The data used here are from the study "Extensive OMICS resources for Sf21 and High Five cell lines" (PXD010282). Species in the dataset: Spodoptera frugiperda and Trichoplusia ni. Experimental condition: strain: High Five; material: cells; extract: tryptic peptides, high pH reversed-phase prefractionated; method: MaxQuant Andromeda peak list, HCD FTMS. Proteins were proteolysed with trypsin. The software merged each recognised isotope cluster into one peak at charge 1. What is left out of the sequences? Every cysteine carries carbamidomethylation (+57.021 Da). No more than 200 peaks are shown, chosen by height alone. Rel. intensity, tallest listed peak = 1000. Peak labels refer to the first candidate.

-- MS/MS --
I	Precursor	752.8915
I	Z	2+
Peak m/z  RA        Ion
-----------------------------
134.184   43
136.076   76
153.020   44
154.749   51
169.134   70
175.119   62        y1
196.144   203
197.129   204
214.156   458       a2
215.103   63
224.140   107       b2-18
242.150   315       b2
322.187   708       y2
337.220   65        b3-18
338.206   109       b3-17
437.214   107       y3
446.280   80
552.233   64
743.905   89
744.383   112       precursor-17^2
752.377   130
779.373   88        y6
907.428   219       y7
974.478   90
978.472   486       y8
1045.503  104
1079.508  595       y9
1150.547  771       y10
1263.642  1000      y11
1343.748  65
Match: QILATAQNLDDFR (0.99)
PTMs: none
Formula: C65H105N19O22
Calculated monoisotopic mass: 1503.7682 Da
Matched intensity: 79%
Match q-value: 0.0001
Order not fixed by the main ion series: Q1-I2, N8-D10